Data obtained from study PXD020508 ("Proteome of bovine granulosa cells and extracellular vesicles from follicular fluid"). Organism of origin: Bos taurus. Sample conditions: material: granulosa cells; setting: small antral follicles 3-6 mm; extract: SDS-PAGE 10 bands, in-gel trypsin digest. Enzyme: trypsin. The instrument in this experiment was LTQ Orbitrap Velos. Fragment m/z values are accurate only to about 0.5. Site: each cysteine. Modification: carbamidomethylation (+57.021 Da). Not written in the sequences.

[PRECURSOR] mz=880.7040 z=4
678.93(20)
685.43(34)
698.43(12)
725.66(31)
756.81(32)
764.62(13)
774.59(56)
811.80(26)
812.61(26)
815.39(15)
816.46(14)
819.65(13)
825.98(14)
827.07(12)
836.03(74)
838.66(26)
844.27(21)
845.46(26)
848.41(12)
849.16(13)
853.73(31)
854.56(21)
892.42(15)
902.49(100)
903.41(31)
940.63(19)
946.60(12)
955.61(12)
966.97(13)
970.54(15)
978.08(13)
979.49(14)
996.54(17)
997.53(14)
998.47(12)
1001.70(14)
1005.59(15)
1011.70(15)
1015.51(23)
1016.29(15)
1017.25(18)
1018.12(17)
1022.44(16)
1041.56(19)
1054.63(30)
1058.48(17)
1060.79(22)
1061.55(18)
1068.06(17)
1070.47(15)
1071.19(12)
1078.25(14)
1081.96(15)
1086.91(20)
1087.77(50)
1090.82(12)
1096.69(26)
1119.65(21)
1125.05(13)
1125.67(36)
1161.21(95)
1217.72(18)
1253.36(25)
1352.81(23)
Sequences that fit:
1. NLDKEYLPIAGLAEFCKASAELALGENNEVLK (prob. 90%)
Modified residues: only the fixed ones | Chemical formula: C156H251N39O51S | Calculated monoisotopic mass: 3518.7967 Da | Cleavages seen: 7 of 31 | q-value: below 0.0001 | Order taken from the database: N1-E14, F15-A20, L22-A23, E26-L31
Identified fragments: y7+ 845.46, y8+ 902.49, y9+ 1015.51, b14++ 764.62, b20++ 1096.69, b21++ 1161.21, b21+++ 774.59, b23++ 1253.36, b23+++ 836.03, b31+++ 1125.67, y6-H2O+ 698.43, b30+++ or b20-H2O++ 1087.77, y23++ or b22++ 1217.72, y8+ iso1 903.41